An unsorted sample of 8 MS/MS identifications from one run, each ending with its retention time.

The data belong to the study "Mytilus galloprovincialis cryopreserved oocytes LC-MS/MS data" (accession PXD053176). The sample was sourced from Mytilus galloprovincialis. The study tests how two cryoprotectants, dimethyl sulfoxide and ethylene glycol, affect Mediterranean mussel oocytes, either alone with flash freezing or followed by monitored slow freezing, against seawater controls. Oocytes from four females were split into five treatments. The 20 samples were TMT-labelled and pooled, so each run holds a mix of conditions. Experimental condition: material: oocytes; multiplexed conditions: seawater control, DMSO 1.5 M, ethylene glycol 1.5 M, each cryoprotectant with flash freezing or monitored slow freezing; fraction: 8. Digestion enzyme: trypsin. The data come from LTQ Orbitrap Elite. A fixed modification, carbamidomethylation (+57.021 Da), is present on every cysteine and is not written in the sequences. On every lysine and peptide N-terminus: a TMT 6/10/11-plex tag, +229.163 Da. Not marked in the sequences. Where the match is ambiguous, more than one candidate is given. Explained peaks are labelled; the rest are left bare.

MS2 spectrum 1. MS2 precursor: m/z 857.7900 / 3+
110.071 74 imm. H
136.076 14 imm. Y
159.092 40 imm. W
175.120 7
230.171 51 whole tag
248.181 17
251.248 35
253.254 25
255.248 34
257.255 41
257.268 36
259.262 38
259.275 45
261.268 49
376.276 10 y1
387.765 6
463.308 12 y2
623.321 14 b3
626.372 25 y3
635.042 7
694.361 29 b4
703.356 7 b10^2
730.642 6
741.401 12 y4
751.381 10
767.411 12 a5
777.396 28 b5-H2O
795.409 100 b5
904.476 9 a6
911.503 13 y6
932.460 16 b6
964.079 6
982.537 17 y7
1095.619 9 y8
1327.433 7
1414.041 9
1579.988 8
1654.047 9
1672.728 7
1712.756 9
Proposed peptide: EYTATHWVSTALAGIDYSK
ID confidence: high, 99%
Other candidates: none found
tR = 152.2 min

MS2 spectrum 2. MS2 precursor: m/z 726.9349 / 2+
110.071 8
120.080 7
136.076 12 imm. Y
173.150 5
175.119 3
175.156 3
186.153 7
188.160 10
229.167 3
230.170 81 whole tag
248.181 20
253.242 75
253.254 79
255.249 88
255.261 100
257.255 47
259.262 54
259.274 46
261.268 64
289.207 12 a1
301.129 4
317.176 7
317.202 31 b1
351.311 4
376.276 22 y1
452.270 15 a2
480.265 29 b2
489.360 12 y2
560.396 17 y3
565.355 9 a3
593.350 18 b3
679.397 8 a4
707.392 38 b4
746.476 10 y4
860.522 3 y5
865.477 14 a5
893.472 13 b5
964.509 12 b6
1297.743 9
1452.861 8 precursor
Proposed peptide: SYLNWALK
ID confidence: high, 99%
Other candidates: none found
tR = 142.0 min

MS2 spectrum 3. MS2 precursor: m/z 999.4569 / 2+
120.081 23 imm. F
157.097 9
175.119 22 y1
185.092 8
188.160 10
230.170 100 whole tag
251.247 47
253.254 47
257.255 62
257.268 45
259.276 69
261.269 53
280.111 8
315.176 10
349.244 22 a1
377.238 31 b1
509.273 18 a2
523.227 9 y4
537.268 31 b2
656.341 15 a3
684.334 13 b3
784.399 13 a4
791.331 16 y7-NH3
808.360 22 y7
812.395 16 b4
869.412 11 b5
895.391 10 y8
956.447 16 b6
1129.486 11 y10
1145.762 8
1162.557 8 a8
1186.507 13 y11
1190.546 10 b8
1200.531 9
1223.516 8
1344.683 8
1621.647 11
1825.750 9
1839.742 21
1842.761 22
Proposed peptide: FCFQGSFSPSTCTSR
ID confidence: high, 99%
Other candidates: none found
tR = 124.8 min

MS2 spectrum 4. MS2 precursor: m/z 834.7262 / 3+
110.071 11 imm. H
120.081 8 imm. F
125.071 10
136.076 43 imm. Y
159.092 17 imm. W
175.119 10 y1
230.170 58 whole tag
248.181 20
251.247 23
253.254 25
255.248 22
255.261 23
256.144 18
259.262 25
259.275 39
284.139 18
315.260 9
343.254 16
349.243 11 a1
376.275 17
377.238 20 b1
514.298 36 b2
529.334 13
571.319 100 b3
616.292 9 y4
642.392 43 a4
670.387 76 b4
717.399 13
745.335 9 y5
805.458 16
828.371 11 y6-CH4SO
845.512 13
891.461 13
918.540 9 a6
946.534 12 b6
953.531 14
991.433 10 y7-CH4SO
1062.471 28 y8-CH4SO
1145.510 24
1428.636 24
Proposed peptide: FHGVYLPWM(ox)AYM(ox)EMFYR
ID confidence: high, 98%
Other candidates: none found
tR = 176.0 min

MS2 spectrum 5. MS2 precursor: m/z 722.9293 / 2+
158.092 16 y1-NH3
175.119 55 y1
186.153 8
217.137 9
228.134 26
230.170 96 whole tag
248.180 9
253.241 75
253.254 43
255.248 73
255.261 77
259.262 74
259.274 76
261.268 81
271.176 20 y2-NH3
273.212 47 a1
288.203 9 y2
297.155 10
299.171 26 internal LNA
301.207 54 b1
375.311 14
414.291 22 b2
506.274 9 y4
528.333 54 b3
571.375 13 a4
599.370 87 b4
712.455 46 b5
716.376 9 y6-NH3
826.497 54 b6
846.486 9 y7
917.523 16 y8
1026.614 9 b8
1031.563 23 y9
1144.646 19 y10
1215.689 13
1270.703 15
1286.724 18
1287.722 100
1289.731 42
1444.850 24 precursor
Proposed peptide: ALNALNLSMIR
ID confidence: high, 99%
Other candidates: none found
tR = 143.2 min

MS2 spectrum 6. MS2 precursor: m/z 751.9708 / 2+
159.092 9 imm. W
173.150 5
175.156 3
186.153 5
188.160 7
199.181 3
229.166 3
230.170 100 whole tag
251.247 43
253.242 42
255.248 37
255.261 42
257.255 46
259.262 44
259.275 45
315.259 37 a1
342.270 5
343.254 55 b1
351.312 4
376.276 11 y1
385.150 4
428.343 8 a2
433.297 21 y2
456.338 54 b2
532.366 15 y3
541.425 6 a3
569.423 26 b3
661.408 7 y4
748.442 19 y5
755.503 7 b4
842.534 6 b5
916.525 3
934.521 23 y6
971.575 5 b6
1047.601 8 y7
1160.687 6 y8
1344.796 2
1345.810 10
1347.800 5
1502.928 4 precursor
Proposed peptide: ILIWSEVGK
ID confidence: high, 99%
Other candidates: none found
tR = 154.5 min

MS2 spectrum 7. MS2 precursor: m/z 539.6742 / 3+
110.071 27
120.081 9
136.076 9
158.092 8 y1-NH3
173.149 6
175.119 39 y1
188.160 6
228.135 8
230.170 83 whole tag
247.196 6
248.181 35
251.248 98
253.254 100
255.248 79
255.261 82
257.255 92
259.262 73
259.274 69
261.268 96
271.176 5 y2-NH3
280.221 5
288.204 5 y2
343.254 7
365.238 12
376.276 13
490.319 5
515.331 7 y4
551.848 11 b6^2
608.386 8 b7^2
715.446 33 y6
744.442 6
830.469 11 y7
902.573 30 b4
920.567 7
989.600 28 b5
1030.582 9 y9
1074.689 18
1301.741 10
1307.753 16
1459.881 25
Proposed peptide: KTVDSLLNLR
ID confidence: high, 99%
Other candidates: none found
tR = 108.5 min

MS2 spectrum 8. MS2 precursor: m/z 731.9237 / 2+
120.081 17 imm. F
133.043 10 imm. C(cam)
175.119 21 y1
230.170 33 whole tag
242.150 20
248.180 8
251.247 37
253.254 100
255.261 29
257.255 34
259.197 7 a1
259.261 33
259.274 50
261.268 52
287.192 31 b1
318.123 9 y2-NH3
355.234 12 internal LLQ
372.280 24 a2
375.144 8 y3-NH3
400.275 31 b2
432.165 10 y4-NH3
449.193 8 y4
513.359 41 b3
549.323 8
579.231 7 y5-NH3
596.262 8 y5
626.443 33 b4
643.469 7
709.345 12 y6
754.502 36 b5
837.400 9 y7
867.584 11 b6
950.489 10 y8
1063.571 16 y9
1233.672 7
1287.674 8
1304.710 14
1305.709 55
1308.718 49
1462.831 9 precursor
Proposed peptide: GILLQLFGGCR
ID confidence: high, 99%
Other candidates: none found
tR = 174.4 min